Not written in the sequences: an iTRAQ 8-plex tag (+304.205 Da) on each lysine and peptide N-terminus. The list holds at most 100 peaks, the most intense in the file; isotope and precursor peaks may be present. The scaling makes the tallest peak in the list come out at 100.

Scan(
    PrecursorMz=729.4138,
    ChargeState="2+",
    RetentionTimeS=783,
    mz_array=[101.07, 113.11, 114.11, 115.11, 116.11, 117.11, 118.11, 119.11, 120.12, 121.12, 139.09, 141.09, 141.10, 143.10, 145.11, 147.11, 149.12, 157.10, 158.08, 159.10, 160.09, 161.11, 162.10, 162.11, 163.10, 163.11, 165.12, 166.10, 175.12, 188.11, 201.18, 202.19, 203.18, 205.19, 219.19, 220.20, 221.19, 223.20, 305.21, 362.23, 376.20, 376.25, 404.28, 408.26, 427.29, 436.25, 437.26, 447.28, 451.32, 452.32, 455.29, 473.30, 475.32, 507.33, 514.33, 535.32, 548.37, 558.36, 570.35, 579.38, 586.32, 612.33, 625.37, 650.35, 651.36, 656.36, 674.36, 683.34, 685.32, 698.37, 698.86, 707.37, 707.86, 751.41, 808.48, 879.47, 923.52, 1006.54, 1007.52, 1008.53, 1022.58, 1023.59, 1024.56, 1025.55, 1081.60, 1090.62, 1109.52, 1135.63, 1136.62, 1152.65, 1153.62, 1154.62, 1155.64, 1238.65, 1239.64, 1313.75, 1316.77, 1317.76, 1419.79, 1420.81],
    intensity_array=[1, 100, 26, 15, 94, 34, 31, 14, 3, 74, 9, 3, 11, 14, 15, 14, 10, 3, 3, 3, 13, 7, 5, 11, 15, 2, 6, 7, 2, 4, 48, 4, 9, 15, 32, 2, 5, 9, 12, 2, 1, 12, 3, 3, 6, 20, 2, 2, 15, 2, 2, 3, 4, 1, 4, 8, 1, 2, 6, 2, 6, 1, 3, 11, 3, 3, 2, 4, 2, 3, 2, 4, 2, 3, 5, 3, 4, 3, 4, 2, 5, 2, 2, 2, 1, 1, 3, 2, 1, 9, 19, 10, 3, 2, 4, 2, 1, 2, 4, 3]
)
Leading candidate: MVDTQQK
Probability correct: 99%
Formula: C48[13C]14H108N16[15N]2O19S | Monoisotopic mass: 1456.8169 Da | Intensity explained: 54% | Bonds covered: 6 of 6 | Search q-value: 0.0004
Ions assigned:
y1	451.32
y2	579.38
y4	808.48
y5	923.52
y6	1022.58
b1	436.25
b2	535.32
b3	650.35
b4	751.41
b5	879.47
b6	1007.52
a1	408.26
a2	507.33
imm. Q	101.07
whole tag	305.21
tag reporter	113.11
tag reporter	114.11
tag reporter	115.11
tag reporter	116.11
tag reporter	117.11
tag reporter	118.11
tag reporter	119.11
tag reporter	120.12
tag reporter	121.12
b1 iso1	437.26
y1 iso1	452.32
b3 iso1	651.36
b6 iso1	1008.53
y6 iso1	1023.59

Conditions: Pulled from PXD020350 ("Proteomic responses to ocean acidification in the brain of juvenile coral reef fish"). Organism(s): Acanthochromis polyacanthus. Whole brain proteins from AllPrep flow-through, acetone precipitated, urea lysis, trypsin digestion, Sep-Pak desalting, iTRAQ 8-plex labelling of pooled samples, SCX fractionation into 15 fractions, nanoLC-MS/MS on Q Exactive HF, positive mode, top-10 HCD, three technical replicates. Conditions of this sample: material: whole brain; time: juvenile, 5 weeks old; extract: protein, tryptic peptides, SCX fractionated; mixed channels: control and elevated CO2 (short-term, long-term, inter-generational) for sensitive and tolerant parental phenotypes. Enzymatic digestion was performed using trypsin. Acquisition was done on Q Exactive HF.